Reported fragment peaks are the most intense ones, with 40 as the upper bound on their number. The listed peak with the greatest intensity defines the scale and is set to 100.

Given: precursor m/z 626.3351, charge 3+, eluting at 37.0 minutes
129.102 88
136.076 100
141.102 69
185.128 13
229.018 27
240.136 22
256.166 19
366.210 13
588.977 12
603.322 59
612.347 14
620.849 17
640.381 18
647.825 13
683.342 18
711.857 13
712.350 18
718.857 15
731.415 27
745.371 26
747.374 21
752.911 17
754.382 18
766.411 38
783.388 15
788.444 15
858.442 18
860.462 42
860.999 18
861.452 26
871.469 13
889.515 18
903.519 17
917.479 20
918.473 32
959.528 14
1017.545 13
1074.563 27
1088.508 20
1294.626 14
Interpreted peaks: no assignments
Candidate sequences: none found
Measured neutral mass: 1875.983 Da

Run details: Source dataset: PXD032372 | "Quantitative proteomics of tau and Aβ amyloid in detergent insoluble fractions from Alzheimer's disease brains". The sample comes from Homo sapiens. Sample details: material: frontal cortex; clinical group: Alzheimer's disease. Enzyme used for proteolysis: Lys-N. Acquired on Orbitrap Eclipse with HCD.